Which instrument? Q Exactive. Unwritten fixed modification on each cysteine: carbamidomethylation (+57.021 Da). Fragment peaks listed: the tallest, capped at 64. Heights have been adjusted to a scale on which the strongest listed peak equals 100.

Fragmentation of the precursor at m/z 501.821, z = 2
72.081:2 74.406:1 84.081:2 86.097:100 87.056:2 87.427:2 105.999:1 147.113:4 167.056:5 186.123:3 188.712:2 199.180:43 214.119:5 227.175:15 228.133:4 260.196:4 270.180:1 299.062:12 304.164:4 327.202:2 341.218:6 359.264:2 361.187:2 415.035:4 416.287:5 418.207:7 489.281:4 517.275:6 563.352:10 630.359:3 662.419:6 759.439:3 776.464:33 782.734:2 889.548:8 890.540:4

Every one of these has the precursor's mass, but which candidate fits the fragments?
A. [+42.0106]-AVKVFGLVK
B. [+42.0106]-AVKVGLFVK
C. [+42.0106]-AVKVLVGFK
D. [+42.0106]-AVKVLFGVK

The peptide is [+42.0106]-AVKVFGLVK (A).

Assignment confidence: 95%
Peak annotations:
147.113  y1 +K
359.264  y3 +LV
416.287  y4 +G
563.352  y5 +F
662.419  y6 +V
341.218  b3 +[+42.0106]-AVK
270.180  internal GLV
304.164  internal VFG
72.081  imm V
84.081  imm K-NH3
86.097  imm L/I